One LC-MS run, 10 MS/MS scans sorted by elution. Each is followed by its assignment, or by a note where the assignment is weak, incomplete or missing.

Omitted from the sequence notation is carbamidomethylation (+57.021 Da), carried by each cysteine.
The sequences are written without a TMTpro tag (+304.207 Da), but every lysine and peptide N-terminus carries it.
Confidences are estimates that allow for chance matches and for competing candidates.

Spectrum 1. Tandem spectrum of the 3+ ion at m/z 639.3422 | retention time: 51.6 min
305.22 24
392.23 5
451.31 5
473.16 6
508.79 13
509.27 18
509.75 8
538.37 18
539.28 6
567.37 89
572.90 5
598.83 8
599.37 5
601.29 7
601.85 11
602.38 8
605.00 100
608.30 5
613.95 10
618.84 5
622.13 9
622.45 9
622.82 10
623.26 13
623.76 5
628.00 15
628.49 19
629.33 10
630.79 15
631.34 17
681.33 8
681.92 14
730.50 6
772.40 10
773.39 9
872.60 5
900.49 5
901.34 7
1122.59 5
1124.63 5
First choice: SPLQSQAQGSPADVAR
Match confidence: very likely, 90%
Observed mass: 1915.005 Da
Annotation:
305.22 24 ?
392.23 5 b1
451.31 5 ?
473.16 6 ?
508.79 13 b7^2
509.27 18 ?
509.75 8 ?
538.37 18 ?
539.28 6 ?
567.37 89 ?
572.90 5 b8^2
598.83 8 ?
599.37 5 ?
601.29 7 b9^2
601.85 11 ?
602.38 8 b3
605.00 100 ?
608.30 5 ?
613.95 10 ?
618.84 5 ?
622.13 9 ?
622.45 9 ?
622.82 10 ?
623.26 13 ?
623.76 5 ?
628.00 15 ?
628.49 19 y6
629.33 10 y6+i
630.79 15 ?
631.34 17 ?
681.33 8 ?
681.92 14 ?
730.50 6 b4
772.40 10 y8
773.39 9 ?
872.60 5 ?
900.49 5 y9
901.34 7 ?
1122.59 5 ?
1124.63 5 ?

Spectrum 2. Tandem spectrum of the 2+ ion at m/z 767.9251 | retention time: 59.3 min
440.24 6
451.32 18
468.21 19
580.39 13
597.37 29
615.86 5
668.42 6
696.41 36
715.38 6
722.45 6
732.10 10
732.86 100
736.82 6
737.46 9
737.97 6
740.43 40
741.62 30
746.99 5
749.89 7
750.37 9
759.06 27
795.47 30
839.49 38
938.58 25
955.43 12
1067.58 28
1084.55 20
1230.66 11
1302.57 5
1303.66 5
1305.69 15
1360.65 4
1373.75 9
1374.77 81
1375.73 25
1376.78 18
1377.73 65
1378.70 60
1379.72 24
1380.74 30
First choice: YEVVCEK
Match confidence: near certain, 99%
Observed mass: 1533.836 Da
Annotation:
440.24 6 a1
451.32 18 y1
468.21 19 b1
580.39 13 y2
597.37 29 b2
615.86 5 ?
668.42 6 a3
696.41 36 b3
715.38 6 ?
722.45 6 y3-18
732.10 10 ?
732.86 100 ?
736.82 6 ?
737.46 9 ?
737.97 6 ?
740.43 40 y3
741.62 30 ?
746.99 5 ?
749.89 7 ?
750.37 9 ?
759.06 27 precursor-18^2
795.47 30 b4
839.49 38 y4
938.58 25 y5
955.43 12 b5
1067.58 28 y6
1084.55 20 b6
1230.66 11 ?
1302.57 5 ?
1303.66 5 ?
1305.69 15 ?
1360.65 4 ?
1373.75 9 ?
1374.77 81 ?
1375.73 25 ?
1376.78 18 ?
1377.73 65 ?
1378.70 60 ?
1379.72 24 ?
1380.74 30 ?

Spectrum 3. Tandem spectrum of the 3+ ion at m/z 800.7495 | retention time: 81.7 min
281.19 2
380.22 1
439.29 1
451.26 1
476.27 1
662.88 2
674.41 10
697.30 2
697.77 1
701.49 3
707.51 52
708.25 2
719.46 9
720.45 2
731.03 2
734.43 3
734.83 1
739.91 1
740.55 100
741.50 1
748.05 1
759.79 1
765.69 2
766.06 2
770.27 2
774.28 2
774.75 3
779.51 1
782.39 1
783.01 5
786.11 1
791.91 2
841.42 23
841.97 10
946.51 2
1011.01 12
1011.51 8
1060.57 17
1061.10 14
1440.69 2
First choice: GDFEVVASGGTSGGRPLEVVY
Match confidence: very likely, 90%
Observed mass: 2399.227 Da
Annotation:
281.19 2 ?
380.22 1 ?
439.29 1 ?
451.26 1 ?
476.27 1 ?
662.88 2 b11^2
674.41 10 ?
697.30 2 ?
697.77 1 ?
701.49 3 y6-18
707.51 52 b19^3
708.25 2 ?
719.46 9 y6
720.45 2 y6+i
731.03 2 ?
734.43 3 ?
734.83 1 ?
739.91 1 ?
740.55 100 b20^3
741.50 1 ?
748.05 1 ?
759.79 1 ?
765.69 2 ?
766.06 2 ?
770.27 2 ?
774.28 2 ?
774.75 3 y16^2
779.51 1 ?
782.39 1 ?
783.01 5 ?
786.11 1 ?
791.91 2 ?
841.42 23 b15^2
841.97 10 ?
946.51 2 b17^2
1011.01 12 b18^2 or y20-18^2
1011.51 8 ?
1060.57 17 b19^2
1061.10 14 ?
1440.69 2 ?

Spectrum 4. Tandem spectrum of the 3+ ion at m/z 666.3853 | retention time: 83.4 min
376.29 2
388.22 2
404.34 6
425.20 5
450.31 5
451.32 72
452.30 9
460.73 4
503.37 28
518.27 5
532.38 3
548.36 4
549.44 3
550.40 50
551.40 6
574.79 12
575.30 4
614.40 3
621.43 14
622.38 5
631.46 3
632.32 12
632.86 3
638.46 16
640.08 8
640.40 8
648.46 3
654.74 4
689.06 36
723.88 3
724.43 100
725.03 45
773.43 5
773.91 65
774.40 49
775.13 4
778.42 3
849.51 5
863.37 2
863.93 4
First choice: STADVAADLDLAVK
Match confidence: very likely, 90%
Observed mass: 1996.134 Da
Annotation:
376.29 2 ?
388.22 2 ?
404.34 6 ?
425.20 5 ?
450.31 5 ?
451.32 72 y1
452.30 9 y1+i
460.73 4 b7^2
503.37 28 ?
518.27 5 b8^2
532.38 3 y2-18
548.36 4 ?
549.44 3 ?
550.40 50 y2
551.40 6 y2+i
574.79 12 b9^2 or y8^2
575.30 4 ?
614.40 3 ?
621.43 14 y3
622.38 5 y3+i
631.46 3 ?
632.32 12 b10^2
632.86 3 ?
638.46 16 ?
640.08 8 ?
640.40 8 ?
648.46 3 ?
654.74 4 ?
689.06 36 b11^2
723.88 3 ?
724.43 100 b12^2
725.03 45 ?
773.43 5 ?
773.91 65 b13^2
774.40 49 ?
775.13 4 ?
778.42 3 b5
849.51 5 ?
863.37 2 ?
863.93 4 ?

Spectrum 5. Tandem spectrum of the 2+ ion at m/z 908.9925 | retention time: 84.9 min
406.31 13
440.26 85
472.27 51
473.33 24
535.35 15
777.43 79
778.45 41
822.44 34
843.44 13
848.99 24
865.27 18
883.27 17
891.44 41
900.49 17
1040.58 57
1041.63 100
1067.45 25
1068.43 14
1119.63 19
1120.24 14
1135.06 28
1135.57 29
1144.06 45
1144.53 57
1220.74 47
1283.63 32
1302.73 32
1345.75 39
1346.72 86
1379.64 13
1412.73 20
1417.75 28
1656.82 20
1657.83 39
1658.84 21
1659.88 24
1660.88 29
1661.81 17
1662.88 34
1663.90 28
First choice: TELEPGLWDSPLR
Match confidence: toss-up, 55%
Observed mass: 1815.970 Da
Annotation:
406.31 13 b1
440.26 85 ?
472.27 51 y4
473.33 24 ?
535.35 15 b2
777.43 79 b4
778.45 41 b4+i
822.44 34 ?
843.44 13 ?
848.99 24 ?
865.27 18 ?
883.27 17 ?
891.44 41 ?
900.49 17 ?
1040.58 57 y9
1041.63 100 ?
1067.45 25 ?
1068.43 14 ?
1119.63 19 ?
1120.24 14 ?
1135.06 28 ?
1135.57 29 ?
1144.06 45 ?
1144.53 57 ?
1220.74 47 ?
1283.63 32 ?
1302.73 32 ?
1345.75 39 b9
1346.72 86 ?
1379.64 13 ?
1412.73 20 ?
1417.75 28 ?
1656.82 20 ?
1657.83 39 ?
1658.84 21 ?
1659.88 24 ?
1660.88 29 ?
1661.81 17 ?
1662.88 34 ?
1663.90 28 ?

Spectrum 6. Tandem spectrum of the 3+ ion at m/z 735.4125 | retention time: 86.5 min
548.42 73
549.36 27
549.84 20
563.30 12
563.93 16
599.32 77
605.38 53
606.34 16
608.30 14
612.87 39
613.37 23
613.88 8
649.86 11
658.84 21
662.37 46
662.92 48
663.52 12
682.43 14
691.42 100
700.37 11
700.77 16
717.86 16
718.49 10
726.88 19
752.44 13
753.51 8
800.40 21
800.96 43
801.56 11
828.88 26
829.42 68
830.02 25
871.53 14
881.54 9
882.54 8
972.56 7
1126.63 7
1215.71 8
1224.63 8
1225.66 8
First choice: GTSGNSFVAVVEFGPK
Match confidence: very likely, 90%
Observed mass: 2203.216 Da
Annotation:
548.42 73 y2
549.36 27 y2+i
549.84 20 ?
563.30 12 b9^2
563.93 16 ?
599.32 77 ?
605.38 53 y3
606.34 16 y3+i
608.30 14 ?
612.87 39 b10^2
613.37 23 ?
613.88 8 ?
649.86 11 ?
658.84 21 ?
662.37 46 b11^2
662.92 48 ?
663.52 12 ?
682.43 14 ?
691.42 100 ?
700.37 11 ?
700.77 16 ?
717.86 16 b12-18^2
718.49 10 ?
726.88 19 b12^2
752.44 13 y4
753.51 8 y4+i
800.40 21 b13^2
800.96 43 ?
801.56 11 ?
828.88 26 ?
829.42 68 b14^2
830.02 25 ?
871.53 14 y14^2
881.54 9 y5
882.54 8 ?
972.56 7 ?
1126.63 7 ?
1215.71 8 ?
1224.63 8 b10
1225.66 8 ?

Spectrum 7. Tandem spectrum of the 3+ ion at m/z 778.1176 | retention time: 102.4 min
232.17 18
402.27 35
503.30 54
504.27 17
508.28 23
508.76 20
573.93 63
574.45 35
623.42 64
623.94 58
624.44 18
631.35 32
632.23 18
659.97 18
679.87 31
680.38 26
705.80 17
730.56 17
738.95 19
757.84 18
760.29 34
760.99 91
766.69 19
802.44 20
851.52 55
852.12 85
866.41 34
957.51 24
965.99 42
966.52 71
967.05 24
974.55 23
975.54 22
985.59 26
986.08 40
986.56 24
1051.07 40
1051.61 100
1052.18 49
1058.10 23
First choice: ITAATGTLLVLDEVQTGIGR
Match confidence: very likely, 90%
Observed mass: 2331.331 Da
Annotation:
232.17 18 y2
402.27 35 y4
503.30 54 y5
504.27 17 y5+i
508.28 23 ?
508.76 20 ?
573.93 63 ?
574.45 35 ?
623.42 64 b10^2
623.94 58 ?
624.44 18 ?
631.35 32 y6
632.23 18 y6+i
659.97 18 ?
679.87 31 b11^2
680.38 26 ?
705.80 17 ?
730.56 17 y7
738.95 19 ?
757.84 18 y14^2
760.29 34 ?
760.99 91 ?
766.69 19 ?
802.44 20 b13^2 or b6-17
851.52 55 b14^2
852.12 85 ?
866.41 34 ?
957.51 24 ?
965.99 42 ?
966.52 71 b16^2
967.05 24 ?
974.55 23 y9
975.54 22 ?
985.59 26 b17-18^2
986.08 40 ?
986.56 24 ?
1051.07 40 ?
1051.61 100 b18^2
1052.18 49 ?
1058.10 23 ?

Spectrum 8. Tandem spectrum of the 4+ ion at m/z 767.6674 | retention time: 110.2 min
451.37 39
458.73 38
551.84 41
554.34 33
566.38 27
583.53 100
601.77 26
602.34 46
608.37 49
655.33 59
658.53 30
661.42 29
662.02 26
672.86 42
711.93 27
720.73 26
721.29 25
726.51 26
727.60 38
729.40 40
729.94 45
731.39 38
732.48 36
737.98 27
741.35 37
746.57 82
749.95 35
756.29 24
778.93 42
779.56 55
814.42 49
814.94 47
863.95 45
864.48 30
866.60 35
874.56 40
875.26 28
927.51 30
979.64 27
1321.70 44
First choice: ALLEQGADIEIVAVNDLGDTATTAHLL
Match confidence: very likely, 90%
Observed mass: 3066.640 Da
Annotation:
451.37 39 ?
458.73 38 ?
551.84 41 ?
554.34 33 y5
566.38 27 ?
583.53 100 ?
601.77 26 ?
602.34 46 b3
608.37 49 ?
655.33 59 y6
658.53 30 ?
661.42 29 ?
662.02 26 ?
672.86 42 ?
711.93 27 y14-18^2
720.73 26 y14^2
721.29 25 ?
726.51 26 y7
727.60 38 ?
729.40 40 ?
729.94 45 ?
731.39 38 b4
732.48 36 ?
737.98 27 ?
741.35 37 ?
746.57 82 ?
749.95 35 ?
756.29 24 y15^2
778.93 42 ?
779.56 55 ?
814.42 49 b13^2
814.94 47 ?
863.95 45 b14^2
864.48 30 ?
866.60 35 ?
874.56 40 ?
875.26 28 ?
927.51 30 ?
979.64 27 ?
1321.70 44 ?

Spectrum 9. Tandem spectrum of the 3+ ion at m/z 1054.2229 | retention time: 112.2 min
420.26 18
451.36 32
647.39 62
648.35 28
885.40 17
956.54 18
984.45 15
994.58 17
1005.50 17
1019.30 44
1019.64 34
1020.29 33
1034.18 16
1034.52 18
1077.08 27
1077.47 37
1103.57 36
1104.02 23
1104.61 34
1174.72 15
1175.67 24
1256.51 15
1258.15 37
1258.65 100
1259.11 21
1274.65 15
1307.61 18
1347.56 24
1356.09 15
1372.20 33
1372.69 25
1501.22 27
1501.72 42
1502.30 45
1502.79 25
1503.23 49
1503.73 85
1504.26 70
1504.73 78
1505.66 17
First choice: DGGLPPDFAVETLEGALAATEETVK + a sodium ion in place of a proton (+21.982 Da) (site open)
Match confidence: toss-up, 40%
Observed mass: 3159.647 Da
Annotation:
420.26 18 b1
451.36 32 y1
647.39 62 b4
648.35 28 b4+i
885.40 17 ?
956.54 18 b7
984.45 15 ?
994.58 17 ?
1005.50 17 ?
1019.30 44 ?
1019.64 34 ?
1020.29 33 ?
1034.18 16 ?
1034.52 18 ?
1077.08 27 ?
1077.47 37 ?
1103.57 36 y7 or b8
1104.02 23 ?
1104.61 34 ?
1174.72 15 y8 or b9
1175.67 24 ?
1256.51 15 ?
1258.15 37 y21^2
1258.65 100 ?
1259.11 21 ?
1274.65 15 ?
1307.61 18 ?
1347.56 24 ?
1356.09 15 b24^2
1372.20 33 ?
1372.69 25 ?
1501.22 27 ?
1501.72 42 ?
1502.30 45 ?
1502.79 25 ?
1503.23 49 ?
1503.73 85 b12
1504.26 70 ?
1504.73 78 ?
1505.66 17 ?

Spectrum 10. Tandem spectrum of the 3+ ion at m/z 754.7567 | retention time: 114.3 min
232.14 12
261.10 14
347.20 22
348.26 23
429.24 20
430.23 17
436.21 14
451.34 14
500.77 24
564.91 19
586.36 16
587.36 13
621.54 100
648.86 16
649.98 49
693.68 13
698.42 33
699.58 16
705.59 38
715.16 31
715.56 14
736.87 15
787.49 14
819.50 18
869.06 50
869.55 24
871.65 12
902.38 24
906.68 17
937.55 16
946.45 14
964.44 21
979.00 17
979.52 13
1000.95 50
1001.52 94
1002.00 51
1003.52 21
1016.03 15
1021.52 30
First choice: AVLAVIEQIGPELVGYDAT
Match confidence: toss-up, 60%
Observed mass: 2261.248 Da
Annotation:
232.14 12 ?
261.10 14 ?
347.20 22 ?
348.26 23 a1
429.24 20 ?
430.23 17 ?
436.21 14 ?
451.34 14 ?
500.77 24 ?
564.91 19 ?
586.36 16 ?
587.36 13 ?
621.54 100 b9^2
648.86 16 ?
649.98 49 b10^2
693.68 13 ?
698.42 33 b11^2
699.58 16 ?
705.59 38 ?
715.16 31 ?
715.56 14 ?
736.87 15 ?
787.49 14 ?
819.50 18 b13^2
869.06 50 b14^2
869.55 24 ?
871.65 12 b6
902.38 24 ?
906.68 17 ?
937.55 16 ?
946.45 14 ?
964.44 21 y9
979.00 17 b16^2
979.52 13 ?
1000.95 50 ?
1001.52 94 ?
1002.00 51 ?
1003.52 21 ?
1016.03 15 ?
1021.52 30 y10

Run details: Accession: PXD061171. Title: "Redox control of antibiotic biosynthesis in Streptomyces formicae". The specimen is from Streptomyces formicae. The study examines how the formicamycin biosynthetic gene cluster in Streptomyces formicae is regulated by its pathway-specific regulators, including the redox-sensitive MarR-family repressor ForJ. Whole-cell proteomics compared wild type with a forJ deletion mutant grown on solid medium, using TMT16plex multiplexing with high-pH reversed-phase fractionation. Proteins were cut into peptides with trypsin. The fragmentation method was CID, and the measurements were made on Orbitrap Eclipse. Fragment tolerance: 0.5 m/z.